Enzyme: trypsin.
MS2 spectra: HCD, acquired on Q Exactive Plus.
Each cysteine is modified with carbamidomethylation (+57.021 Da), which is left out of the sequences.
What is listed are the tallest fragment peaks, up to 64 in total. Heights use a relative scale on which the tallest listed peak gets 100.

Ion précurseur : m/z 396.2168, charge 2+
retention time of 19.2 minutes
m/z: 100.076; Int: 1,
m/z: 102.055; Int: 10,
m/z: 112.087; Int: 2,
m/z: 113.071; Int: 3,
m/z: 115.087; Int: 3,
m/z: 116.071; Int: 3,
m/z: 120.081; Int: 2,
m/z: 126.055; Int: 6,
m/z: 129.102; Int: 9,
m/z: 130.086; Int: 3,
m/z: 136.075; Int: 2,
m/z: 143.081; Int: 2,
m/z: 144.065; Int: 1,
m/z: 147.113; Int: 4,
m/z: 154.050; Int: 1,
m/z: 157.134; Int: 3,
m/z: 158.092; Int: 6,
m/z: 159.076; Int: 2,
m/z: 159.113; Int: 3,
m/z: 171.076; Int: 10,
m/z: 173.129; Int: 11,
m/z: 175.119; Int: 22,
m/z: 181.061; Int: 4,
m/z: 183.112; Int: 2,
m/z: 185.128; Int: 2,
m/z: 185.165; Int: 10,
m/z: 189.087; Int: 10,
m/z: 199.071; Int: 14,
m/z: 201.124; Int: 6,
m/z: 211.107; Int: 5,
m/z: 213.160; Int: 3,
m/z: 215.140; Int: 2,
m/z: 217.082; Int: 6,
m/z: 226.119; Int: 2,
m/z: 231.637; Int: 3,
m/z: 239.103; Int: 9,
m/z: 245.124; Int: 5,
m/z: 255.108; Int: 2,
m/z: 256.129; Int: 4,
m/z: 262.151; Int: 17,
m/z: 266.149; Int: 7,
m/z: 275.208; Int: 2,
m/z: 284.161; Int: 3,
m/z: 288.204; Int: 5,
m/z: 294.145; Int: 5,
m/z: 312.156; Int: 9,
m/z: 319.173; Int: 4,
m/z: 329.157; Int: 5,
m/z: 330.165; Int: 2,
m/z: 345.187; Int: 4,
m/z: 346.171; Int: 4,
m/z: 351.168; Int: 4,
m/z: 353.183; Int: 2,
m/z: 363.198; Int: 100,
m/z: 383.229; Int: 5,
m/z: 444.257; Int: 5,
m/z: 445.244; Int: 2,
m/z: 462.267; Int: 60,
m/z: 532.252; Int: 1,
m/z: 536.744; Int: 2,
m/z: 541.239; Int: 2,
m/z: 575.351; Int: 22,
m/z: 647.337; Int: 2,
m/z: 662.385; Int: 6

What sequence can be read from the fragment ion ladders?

Neutral precursor mass: 790.419 Da, from m/z 396.2168 at charge 2+.

y ions in order from the C-terminus, measured from water plus a proton (19.018):
y1 175.119: +156.101 = R
y2 262.151: +87.032 = S
y3 363.198: +101.047 = T
y4 462.267: +99.069 = V
y5 575.351: +113.084 = L/I
y6 662.385: +87.034 = S
MH+ exceeds the last y ion by 129.04, corresponding to E

From the N-terminus, the b series, with one proton (1.007) as its origin:
b2 217.082: +216.075 = possibly D + T, or E + S
b3 330.165: +113.083 = L/I

Match = ESLVTSR, mass (calc.) = 790.418 Da. Telling L from I takes more than these masses.

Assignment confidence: very strong, 99%
Fragment annotation: y1 = 175.119, y2 = 262.151, y3 = 363.198, y4 = 462.267, y4^2+ = 231.637, y5 = 575.351, y6 = 662.385, b2 = 217.082, b3 = 330.165, y1-17 = 158.092, y2-17 = 245.124, y3-18 = 345.187, y3-17 = 346.171, y4-18 = 444.257, y4-17 = 445.244, b2-18 = 199.071, b3-18 = 312.156, a1 = 102.055, a2 = 189.087, internal SL-28 = 173.129, internal SL-18 = 183.112, internal LV-28 = 185.165, internal SL = 201.124, internal LV = 213.160, imm(R-17) = 112.087